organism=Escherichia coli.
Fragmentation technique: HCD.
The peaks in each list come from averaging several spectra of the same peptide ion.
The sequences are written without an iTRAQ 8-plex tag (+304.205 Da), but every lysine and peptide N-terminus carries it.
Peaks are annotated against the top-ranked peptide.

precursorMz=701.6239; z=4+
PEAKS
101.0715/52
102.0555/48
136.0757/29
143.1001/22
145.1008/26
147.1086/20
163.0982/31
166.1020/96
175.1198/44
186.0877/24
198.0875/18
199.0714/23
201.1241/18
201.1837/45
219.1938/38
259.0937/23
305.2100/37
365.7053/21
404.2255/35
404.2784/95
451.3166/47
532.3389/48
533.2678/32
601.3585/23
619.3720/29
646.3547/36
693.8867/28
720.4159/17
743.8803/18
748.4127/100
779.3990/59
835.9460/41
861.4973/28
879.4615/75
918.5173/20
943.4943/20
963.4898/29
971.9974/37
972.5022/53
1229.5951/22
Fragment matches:
- 175.1198: y(1)
- 404.2255: y(4)
- 533.2678: y(5)
- 646.3547: y(6)
- 1229.5951: y(11)
- 743.8803: y(13)++
- 779.3990: y(14)++
- 835.9460: y(15)++
- 879.4615: y(16)++
- 943.4943: y(17)++
- 971.9974: y(18)++
- 404.2784: b(1)
- 532.3389: b(2)
- 619.3720: b(3)
- 748.4127: b(4)
- 861.4973: b(5)
- 918.5173: b(6)
- 963.4898: y(18)-NH3++
- 601.3585: b(3)-H2O
- 720.4159: a(4)
- 186.0877: int GQ
- 201.1241: int SL
- 101.0715: immonium Q
- 102.0555: immonium E
- 305.2100: intact tag
- 972.5022: y(18)++ iso1
Likeliest peptide: VQSELGQSLATRPELEDIEASAR, probability 0.99
Elemental formula: C111[13C]7H199N34[15N]O43
Calculated monoisotopic mass: 2802.4666 Da
Backbone bonds with an ion: 15 of 22
Species: Escherichia coli